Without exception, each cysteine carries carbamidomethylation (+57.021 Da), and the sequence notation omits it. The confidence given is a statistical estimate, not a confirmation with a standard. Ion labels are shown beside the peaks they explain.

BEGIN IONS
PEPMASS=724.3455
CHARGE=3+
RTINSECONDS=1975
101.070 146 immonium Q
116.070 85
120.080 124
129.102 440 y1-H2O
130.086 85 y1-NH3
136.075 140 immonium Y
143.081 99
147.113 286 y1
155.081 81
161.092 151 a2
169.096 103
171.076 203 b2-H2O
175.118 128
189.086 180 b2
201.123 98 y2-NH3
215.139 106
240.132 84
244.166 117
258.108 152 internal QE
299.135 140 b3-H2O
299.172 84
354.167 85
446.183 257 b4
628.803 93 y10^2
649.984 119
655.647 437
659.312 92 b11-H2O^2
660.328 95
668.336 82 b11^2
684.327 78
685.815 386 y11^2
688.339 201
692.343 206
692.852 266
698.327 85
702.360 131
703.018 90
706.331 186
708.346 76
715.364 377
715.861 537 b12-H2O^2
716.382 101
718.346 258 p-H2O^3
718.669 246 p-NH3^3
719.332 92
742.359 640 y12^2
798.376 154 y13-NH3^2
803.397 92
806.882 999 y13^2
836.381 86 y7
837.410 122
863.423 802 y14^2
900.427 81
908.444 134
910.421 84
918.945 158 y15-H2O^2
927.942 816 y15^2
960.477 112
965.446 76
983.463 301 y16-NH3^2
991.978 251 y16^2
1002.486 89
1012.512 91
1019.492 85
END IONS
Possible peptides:
#1 STQEIEINYTRICANCAK - high, 99%
Theoretical neutral mass: 2170.0147 Da
Precursor mass error: -0.0 ppm
Cleavages seen: 9 of 17
Observed mass: 2170.015 Da

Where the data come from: The sample: run type: standard. Fragmentation used: HCD. Material: synthetic peptides.